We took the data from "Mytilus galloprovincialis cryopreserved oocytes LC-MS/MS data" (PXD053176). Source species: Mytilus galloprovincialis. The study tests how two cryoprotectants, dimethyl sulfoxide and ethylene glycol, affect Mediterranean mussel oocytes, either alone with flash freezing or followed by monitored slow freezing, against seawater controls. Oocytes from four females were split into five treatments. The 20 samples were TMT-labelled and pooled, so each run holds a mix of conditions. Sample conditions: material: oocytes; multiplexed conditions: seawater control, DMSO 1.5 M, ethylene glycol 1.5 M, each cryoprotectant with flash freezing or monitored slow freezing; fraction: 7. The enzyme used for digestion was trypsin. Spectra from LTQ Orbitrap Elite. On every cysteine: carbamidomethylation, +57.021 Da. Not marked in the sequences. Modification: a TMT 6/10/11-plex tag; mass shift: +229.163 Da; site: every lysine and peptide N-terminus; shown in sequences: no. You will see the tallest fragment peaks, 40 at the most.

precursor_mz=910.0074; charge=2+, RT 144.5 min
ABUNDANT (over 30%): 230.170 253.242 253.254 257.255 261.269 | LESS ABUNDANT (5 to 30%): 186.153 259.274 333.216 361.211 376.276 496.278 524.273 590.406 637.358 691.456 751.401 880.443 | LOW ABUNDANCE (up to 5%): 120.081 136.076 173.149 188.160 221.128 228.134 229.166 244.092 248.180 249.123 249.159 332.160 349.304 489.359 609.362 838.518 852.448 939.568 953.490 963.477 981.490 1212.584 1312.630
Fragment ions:
ion	m/z
intact tag	230.170
b1	361.211
b2	524.273
a1	333.216
y1	376.276
a2	496.278
b3	637.358
b4	751.401
b5	880.443
y3	590.406
y4	691.456
a5	852.448
b6	981.490
y2	489.359
y5	838.518
imm Y	136.076
a3	609.362
imm F	120.081
b6-H2O	963.477
y6	939.568
a6	953.490
b8-NH3	1212.584
Matches:
- MYLNETFTTLK (prob. 99%)
Modified residues: only the fixed ones | Formula: C78[13C]8H137N15[15N]2O23S | Monoisotopic mass: 1818.0003 Da | Explained intensity: 47% | Bonds covered: 10 of 10 | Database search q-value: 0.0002 | Taxon: Mytilus galloprovincialis | Precursor neutral mass: 1818.000 Da | Residues whose order the peaks leave open: none